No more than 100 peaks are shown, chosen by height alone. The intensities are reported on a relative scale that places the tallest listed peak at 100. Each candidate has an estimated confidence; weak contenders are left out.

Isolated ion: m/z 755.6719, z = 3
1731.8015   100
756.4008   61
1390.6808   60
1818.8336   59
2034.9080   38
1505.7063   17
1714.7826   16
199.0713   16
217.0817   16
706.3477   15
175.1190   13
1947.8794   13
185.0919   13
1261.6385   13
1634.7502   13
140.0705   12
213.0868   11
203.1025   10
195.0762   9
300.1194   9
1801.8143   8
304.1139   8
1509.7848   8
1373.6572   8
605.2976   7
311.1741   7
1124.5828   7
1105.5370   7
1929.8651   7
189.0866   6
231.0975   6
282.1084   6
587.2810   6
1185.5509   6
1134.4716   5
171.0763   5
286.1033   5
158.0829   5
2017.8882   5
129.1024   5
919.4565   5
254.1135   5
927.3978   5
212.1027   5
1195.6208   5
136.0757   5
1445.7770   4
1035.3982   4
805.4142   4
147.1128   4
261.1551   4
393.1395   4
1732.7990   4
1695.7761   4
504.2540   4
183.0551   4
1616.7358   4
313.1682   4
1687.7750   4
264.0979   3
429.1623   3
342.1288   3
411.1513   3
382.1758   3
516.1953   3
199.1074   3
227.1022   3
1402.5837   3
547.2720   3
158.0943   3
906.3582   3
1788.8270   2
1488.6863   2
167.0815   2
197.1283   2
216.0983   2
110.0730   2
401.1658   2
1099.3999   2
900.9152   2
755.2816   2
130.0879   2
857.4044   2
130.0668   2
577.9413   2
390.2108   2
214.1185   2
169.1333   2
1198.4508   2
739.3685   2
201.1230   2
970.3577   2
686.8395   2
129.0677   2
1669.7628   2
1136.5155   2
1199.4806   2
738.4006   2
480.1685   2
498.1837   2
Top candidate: ETSESPEDERWNVTTNTNR
Certainty: secure
Competing matches: none
Modified residues: none
Calculated monoisotopic mass: 2263.9941 Da
Explained intensity: 69%
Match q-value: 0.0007
Residues the ladder does not order: E1-T2, T17-N18
Fragment annotation:
- 175.1190: y1
- 390.2108: y3
- 504.2540: y4
- 605.2976: y5
- 706.3477: y6
- 805.4142: y7
- 919.4565: y8
- 1105.5370: y9
- 1261.6385: y10
- 1390.6808: y11
- 1505.7063: y12
- 1634.7502: y13
- 1731.8015: y14
- 1818.8336: y15
- 1947.8794: y16
- 2034.9080: y17
- 231.0975: b2
- 158.0943: y1-NH3
- 1373.6572: y11-NH3
- 686.8395: y11-H2O++
- 1488.6863: y12-NH3
- 1616.7358: y13-H2O
- 1714.7826: y14-NH3
- 857.4044: y14-H2O++
- 1801.8143: y15-NH3
- 900.9152: y15-H2O++
- 1929.8651: y16-H2O
- 2017.8882: y17-NH3
- 213.0868: b2-H2O
- 300.1194: b3-H2O
- 429.1623: b4-H2O
- 516.1953: b5-H2O
- 203.1025: a2
- 167.0815: int SP-H2O
- 171.0763: int TS-H2O
- 185.0919: int SP
- 189.0866: int TS
- 199.0713: int SE-H2O
- 199.1074: int PE-CO
- 201.1230: int VT
- 214.1185: int NV
- 216.0983: int TN
- 217.0817: int SE
- 227.1022: int PE
- 286.1033: int SES-H2O
- 304.1139: int SES
- 342.1288: int PED
- 401.1658: int SESP
- 1732.7990: y14 isotope

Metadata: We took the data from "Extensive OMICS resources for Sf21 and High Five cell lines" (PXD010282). The study covers Spodoptera frugiperda and Trichoplusia ni. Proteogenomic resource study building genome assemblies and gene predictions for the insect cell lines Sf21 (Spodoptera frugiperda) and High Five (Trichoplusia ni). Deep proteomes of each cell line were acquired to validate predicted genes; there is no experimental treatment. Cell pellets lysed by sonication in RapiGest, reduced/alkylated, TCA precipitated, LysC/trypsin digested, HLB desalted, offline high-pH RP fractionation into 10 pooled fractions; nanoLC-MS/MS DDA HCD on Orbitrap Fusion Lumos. Recorded for this sample: strain: Sf21; material: cells; extract: tryptic peptides, high pH reversed-phase prefractionated; method: MaxQuant Andromeda peak list, HCD FTMS. Protein cleavage by trypsin. Where isotope peaks gave a fragment's charge, it was converted to its singly charged m/z.